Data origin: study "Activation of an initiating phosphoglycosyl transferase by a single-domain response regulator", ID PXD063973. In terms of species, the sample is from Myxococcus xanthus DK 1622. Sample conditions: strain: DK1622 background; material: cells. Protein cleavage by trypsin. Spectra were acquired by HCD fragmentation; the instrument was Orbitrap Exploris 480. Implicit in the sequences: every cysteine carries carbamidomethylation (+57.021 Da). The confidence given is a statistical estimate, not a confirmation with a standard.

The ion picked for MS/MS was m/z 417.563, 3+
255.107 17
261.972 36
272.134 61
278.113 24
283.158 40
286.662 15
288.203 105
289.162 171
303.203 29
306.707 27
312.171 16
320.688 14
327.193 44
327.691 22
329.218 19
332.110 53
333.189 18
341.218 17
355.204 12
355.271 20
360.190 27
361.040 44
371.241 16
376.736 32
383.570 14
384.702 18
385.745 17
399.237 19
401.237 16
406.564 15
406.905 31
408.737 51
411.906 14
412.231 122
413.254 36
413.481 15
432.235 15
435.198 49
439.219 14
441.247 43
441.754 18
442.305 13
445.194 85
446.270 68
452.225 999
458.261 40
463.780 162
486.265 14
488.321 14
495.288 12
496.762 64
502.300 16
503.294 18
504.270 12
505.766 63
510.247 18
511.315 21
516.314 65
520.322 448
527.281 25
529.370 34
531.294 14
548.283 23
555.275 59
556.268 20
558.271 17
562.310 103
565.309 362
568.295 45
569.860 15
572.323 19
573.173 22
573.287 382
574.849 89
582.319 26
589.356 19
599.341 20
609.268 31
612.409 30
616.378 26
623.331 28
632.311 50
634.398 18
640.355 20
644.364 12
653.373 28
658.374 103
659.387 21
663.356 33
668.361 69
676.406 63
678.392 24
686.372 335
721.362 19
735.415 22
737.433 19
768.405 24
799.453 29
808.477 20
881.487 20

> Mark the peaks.
y2-NH3: 272.13
int YN: 278.11
y4++: 283.16
y2: 289.16
b3: 329.22
int SED: 332.11
y3-NH3: 435.20
int LSED: 445.19
y3: 452.23
b4: 458.26
y4-NH3: 548.28
b5-H2O: 555.28
y4: 565.31
b5: 573.29
a6: 658.37
b6-H2O: 668.36
y5: 678.39
b6: 686.37
b7: 799.45

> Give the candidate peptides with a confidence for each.
KLSEDLLYNR
Est. probability: 99%
Next best: none found